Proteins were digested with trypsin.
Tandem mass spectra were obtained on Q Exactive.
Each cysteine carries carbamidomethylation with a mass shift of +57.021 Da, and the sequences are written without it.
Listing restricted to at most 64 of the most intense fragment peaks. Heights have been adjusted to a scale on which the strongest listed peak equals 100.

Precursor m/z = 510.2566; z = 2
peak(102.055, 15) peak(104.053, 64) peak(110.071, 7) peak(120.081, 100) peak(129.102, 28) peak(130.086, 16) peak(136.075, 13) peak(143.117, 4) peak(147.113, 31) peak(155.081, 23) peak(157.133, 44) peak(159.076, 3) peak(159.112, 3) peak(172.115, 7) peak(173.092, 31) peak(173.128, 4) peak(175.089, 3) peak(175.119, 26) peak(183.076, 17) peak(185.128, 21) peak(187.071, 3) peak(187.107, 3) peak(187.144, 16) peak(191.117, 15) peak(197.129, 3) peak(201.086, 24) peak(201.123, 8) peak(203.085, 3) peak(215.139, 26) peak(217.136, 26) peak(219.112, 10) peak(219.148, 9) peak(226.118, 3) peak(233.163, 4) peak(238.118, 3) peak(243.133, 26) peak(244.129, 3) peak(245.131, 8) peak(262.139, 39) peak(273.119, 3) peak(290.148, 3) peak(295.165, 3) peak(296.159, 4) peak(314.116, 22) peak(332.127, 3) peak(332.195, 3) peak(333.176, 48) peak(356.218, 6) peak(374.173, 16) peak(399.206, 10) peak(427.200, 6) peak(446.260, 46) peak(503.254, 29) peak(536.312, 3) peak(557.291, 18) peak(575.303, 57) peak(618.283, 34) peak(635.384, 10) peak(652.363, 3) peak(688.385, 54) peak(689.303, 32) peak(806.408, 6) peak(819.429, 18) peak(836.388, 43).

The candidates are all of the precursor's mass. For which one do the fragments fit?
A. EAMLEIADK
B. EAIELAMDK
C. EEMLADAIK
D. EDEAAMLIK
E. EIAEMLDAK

Answer: A
Looking at matched b and y ions, we get 9 for A, 4 for B, 2 for C, 1 for D and 4 for E.

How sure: confident, 99%
Peak labels: 147.113 [y1]; 262.139 [y2]; 333.176 [y3]; 446.260 [y4]; 575.303 [y5]; 688.385 [y6]; 819.429 [y7]; 201.086 [b2]; 332.127 [b3]; 129.102 [y1-H2O]; 130.086 [y1-NH3]; 244.129 [y2-H2O]; 557.291 [y5-H2O]; 183.076 [b2-H2O]; 314.116 [b3-H2O]; 427.200 [b4-H2O]; 102.055 [a1]; 173.092 [a2]; 157.133 [IA-CO internal]; 159.076 [AD-CO internal]; 175.089 [AM-CO internal]; 185.128 [IA internal]; 187.071 [AD internal]; 203.085 [AM internal]; 215.139 [LE-CO internal]; 217.136 [ML-CO internal]; 243.133 [LE internal]; 245.131 [ML internal]; 356.218 [LEI internal]; 374.173 [MLE internal]; 104.053 [Imm-M]